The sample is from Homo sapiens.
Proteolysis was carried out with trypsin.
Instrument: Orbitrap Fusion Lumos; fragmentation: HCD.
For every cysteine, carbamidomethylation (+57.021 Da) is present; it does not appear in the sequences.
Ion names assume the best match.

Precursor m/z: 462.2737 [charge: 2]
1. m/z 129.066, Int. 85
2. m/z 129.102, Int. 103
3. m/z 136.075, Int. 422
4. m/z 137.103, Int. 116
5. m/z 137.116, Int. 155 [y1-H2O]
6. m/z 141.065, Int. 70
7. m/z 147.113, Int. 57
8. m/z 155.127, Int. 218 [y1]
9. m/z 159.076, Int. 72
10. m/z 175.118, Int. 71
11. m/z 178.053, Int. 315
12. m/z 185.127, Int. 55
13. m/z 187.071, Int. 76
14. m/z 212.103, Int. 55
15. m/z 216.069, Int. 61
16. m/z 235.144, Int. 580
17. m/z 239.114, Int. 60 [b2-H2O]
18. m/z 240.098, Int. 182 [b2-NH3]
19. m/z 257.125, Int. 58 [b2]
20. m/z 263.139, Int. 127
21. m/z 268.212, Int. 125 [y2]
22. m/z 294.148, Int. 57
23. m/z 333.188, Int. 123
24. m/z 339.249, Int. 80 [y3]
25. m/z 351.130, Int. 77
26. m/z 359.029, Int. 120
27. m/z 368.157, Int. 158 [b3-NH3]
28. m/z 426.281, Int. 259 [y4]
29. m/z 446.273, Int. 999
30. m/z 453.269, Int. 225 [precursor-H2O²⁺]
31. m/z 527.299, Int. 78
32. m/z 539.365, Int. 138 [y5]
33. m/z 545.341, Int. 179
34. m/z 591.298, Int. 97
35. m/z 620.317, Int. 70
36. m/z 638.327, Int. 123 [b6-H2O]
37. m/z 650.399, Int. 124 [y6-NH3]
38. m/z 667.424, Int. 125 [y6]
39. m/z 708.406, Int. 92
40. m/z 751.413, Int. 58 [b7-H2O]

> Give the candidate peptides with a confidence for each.
QQQLSALK(+8.01)
ID confidence: 99%

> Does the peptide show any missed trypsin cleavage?
None were missed.

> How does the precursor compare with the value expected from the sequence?
+0.1 ppm, based on a calculated m/z of 462.2736.